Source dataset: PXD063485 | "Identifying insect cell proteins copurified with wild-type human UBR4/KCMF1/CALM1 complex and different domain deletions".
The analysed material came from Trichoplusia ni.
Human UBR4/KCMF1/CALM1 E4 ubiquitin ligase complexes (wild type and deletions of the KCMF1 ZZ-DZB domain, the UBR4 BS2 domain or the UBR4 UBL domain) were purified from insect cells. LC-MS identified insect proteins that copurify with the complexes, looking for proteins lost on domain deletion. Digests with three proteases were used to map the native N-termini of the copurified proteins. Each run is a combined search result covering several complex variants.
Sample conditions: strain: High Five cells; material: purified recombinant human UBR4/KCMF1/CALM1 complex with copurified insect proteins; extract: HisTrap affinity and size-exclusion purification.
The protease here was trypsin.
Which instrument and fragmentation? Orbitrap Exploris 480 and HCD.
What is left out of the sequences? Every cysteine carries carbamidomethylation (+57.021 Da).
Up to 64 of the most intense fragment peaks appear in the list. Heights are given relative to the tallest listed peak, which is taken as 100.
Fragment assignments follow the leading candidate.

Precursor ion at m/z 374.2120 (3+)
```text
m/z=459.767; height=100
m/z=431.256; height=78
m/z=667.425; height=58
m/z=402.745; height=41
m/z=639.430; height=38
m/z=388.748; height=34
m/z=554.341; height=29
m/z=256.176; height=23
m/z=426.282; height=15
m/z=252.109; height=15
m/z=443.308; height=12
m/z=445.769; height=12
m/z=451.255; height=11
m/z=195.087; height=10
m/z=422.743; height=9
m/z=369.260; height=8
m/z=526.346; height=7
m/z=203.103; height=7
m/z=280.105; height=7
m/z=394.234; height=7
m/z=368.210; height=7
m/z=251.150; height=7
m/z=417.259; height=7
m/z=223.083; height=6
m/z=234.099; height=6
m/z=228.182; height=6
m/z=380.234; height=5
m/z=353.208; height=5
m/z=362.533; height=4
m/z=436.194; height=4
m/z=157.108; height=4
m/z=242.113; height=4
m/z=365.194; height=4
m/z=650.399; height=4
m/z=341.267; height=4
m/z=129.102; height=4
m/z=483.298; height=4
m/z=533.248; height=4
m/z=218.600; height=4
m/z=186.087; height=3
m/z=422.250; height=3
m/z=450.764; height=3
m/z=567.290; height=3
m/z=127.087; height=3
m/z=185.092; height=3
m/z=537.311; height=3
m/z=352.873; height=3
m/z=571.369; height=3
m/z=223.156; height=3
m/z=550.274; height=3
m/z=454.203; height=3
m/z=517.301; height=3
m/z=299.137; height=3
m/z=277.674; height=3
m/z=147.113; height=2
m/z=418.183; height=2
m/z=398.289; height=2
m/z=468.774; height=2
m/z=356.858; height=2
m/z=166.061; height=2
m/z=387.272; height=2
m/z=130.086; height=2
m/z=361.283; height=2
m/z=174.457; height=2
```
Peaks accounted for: 203.103 [y2 +PS], 454.203 [y5 +HGG], 567.290 [y6 +L], 256.176 [b2 +RV], 369.260 [b3 +L], 426.282 [b4 +G], 554.341 [b5 +Q], 277.674 [b5²⁺], 667.425 [b6 +L], 402.745 [b7²⁺ +H], 431.256 [b8²⁺ +G], 459.767 [b9²⁺ +G], 185.092 [y2-H2O], 242.113 [y3-H2O], 299.137 [y4-H2O], 436.194 [y5-H2O], 218.600 [y5-H2O²⁺], 537.311 [b5-NH3], 650.399 [b6-NH3], 394.234 [b7-NH3²⁺], 422.250 [b8-H2O²⁺], 422.743 [b8-NH3²⁺], 450.764 [b9-H2O²⁺], 451.255 [b9-NH3²⁺], 228.182 [a2], 341.267 [a3], 398.289 [a4], 526.346 [a5], 639.430 [a6], 368.210 [precursor-H2O³⁺], 186.087 [int. GQ], 195.087 [int. HG], 223.156 [int. LH-CO], 251.150 [int. LH], 252.109 [int. HGG], 365.194 [int. LHGG]
Peptide call: RVLGQLHGGPS
Chance of being right: 0.99
Modifications: none
Molecular formula: C48H81N17O14
Theoretical neutral mass: 1119.6149 Da
Share of listed intensity explained: 78%
Backbone bonds with an ion: 8 of 10
Measured neutral mass: 1119.614 Da
Peptide ends: one end was not made by the enzyme